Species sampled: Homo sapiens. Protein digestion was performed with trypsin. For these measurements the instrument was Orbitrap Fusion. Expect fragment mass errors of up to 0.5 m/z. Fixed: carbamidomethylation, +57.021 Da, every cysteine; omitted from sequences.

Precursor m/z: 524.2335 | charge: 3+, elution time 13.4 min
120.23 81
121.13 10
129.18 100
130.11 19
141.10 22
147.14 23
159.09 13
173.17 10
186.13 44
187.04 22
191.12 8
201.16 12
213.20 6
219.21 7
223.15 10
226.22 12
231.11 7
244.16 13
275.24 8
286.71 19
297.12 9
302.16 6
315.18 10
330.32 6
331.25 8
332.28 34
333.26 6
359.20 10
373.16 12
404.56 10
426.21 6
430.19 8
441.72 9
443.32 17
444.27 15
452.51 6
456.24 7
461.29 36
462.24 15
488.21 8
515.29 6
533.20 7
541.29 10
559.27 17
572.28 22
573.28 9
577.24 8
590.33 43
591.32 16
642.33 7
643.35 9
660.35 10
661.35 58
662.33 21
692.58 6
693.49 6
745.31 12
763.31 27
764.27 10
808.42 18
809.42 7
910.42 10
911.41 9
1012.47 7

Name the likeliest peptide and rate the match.
#1 VDSDCEGFVTWQK | near certain, 98%

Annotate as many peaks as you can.
129.18 [y1-H2O]; 120.23 [Imm-F]; 661.35 [y5]; 461.29 [y3]; 763.31 [b7]; 147.14 [y1]; 662.33 [y5 isotope]; 808.42 [y6]; 443.32 [y3-H2O]; 559.27 [b5-H2O]; 462.24 [y3 isotope]; 159.09 [Imm-W]; 745.31 [b7-H2O]; 373.16 [b7-H2O++]; 910.42 [b8]; 764.27 [b7 isotope]; 643.35 [y5-H2O]; 331.25 [y5++]; 275.24 [y2]; 577.24 [b5]; 231.11 [y3++]; 809.42 [y6 isotope]; 302.16 [b3]